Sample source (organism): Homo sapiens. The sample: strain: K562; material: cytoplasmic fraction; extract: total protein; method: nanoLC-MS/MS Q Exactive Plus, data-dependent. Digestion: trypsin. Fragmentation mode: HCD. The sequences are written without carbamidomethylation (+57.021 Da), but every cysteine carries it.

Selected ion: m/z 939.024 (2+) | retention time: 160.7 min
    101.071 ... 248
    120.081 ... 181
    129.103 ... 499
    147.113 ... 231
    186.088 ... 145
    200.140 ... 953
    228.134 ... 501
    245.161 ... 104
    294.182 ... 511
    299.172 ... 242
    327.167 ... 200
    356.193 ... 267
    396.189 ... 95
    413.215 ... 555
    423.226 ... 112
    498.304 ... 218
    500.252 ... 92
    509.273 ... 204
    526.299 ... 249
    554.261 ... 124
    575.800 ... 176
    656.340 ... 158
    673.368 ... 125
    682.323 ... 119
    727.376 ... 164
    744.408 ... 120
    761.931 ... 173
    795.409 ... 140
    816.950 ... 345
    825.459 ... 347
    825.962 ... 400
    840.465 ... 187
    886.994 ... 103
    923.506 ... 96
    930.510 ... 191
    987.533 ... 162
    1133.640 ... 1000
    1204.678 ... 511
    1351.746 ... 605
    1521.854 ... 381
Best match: NIQGLFAPLKLQMEFK [very high]
Share of listed intensity explained: 89%; Cleavages seen: 13 of 15; Source protein: Proteasome maturation protein (POMP, Q9Y244); Location: 69-84; Species: Homo sapiens; Observed mass: 1876.033 Da
Marked peaks:
    101.071 ... 248 imm. Q
    120.081 ... 181 imm. F
    129.103 ... 499 y1-H2O
    147.113 ... 231 y1
    186.088 ... 145 internal-QG
    200.140 ... 953 a2
    228.134 ... 501 b2
    245.161 ... 104 unknown
    294.182 ... 511 y2
    299.172 ... 242 internal-IQG
    327.167 ... 200 unknown
    356.193 ... 267 b3
    396.189 ... 95 b4-NH3
    413.215 ... 555 b4
    423.226 ... 112 y3
    498.304 ... 218 a5
    500.252 ... 92 unknown
    509.273 ... 204 b5-NH3
    526.299 ... 249 b5
    554.261 ... 124 y4
    575.800 ... 176 unknown
    656.340 ... 158 b6-NH3
    673.368 ... 125 b6
    682.323 ... 119 y5
    727.376 ... 164 b7-NH3
    744.408 ... 120 b7
    761.931 ... 173 unknown
    795.409 ... 140 y6
    816.950 ... 345 y14-NH3++
    825.459 ... 347 y14++
    825.962 ... 400 y14++ iso1
    840.465 ... 187 unknown
    886.994 ... 103 unknown
    923.506 ... 96 y7
    930.510 ... 191 parent-NH3++
    987.533 ... 162 unknown
    1133.640 ... 1000 y9
    1204.678 ... 511 y10
    1351.746 ... 605 y11
    1521.854 ... 381 y13